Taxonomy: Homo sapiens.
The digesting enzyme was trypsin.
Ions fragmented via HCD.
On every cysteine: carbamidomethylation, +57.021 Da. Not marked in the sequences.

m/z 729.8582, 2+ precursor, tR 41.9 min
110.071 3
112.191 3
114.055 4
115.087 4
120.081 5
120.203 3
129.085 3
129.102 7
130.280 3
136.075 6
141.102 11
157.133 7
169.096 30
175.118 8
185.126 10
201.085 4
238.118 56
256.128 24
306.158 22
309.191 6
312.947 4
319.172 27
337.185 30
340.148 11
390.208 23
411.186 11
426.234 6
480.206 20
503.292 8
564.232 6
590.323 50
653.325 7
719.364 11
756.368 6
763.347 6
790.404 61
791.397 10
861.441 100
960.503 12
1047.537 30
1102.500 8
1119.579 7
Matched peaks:
  175.118 y1
  319.172 y3
  390.208 y4
  503.292 y5
  590.323 y6
  719.364 y7
  790.404 y8
  861.441 y9
  960.503 y10
  1047.537 y11
  141.102 internal PA-CO
  157.133 internal LA-CO
  169.096 internal PA
  185.126 internal LA
  201.085 internal AE
  238.118 internal PAS-H2O
  256.128 internal PAS
  426.234 internal PASVA
Peptide call: [Carbamyl]-AEPASVAAESLAGSR [very high]
Modified residues: carbamylation on the N-terminus
Mass error: -6.3 ppm
Taxon: Homo sapiens
Observed mass: 1457.702 Da
Order taken from the database: A1-A4, G13-S14